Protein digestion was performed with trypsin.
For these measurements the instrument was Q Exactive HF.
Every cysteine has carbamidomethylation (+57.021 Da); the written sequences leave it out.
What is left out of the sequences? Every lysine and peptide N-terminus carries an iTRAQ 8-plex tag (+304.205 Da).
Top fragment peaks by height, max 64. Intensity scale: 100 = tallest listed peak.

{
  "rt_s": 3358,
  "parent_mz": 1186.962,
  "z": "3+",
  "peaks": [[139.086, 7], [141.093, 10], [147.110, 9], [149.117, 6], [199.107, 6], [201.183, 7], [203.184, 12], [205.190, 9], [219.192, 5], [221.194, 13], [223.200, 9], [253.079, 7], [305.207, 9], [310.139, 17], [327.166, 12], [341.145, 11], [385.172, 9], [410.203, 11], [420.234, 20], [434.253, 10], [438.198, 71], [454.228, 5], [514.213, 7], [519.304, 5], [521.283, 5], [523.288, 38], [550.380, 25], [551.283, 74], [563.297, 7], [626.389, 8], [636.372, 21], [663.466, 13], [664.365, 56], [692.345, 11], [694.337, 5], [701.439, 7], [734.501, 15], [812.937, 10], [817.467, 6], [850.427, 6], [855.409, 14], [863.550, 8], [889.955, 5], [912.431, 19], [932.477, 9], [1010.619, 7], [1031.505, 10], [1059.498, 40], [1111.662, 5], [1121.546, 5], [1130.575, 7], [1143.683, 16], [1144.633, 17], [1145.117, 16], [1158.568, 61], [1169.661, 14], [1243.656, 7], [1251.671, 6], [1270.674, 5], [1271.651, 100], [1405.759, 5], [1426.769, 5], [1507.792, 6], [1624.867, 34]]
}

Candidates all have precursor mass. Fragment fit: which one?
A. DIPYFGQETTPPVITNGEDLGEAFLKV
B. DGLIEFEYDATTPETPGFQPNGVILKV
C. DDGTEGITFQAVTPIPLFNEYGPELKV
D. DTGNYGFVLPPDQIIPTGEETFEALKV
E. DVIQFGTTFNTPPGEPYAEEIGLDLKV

Selected: D, DTGNYGFVLPPDQIIPTGEETFEALKV. Matched b and y ion counts: 4 for A, 5 for B, 3 for C, 17 for D and 4 for E.

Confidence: near certain
Fragment annotation: 1271.651 [b9], 551.283 [int. PPDQI], 438.198 [int. PPDQ], 1158.568 [b8], 664.365 [int. PPDQII], 1059.498 [b7], 1624.867 [y12], 550.380 [y2], 420.234 [b1], 912.431 [b6], 310.139 [int. PPD], 734.501 [y4], 855.409 [b5], 663.466 [y3], 692.345 [b4], 341.145 [int. PDQ], 1031.505 [a7], 812.937 [y12^2], 385.172 [int. PTGE], 863.550 [y5], 1010.619 [y6], 514.213 [int. PTGEE], 1130.575 [a8], 1243.656 [a9], 199.107 [int. PT], 454.228 [int. PDQI], 1111.662 [y7], 1426.769 [y10], 521.283 [b2]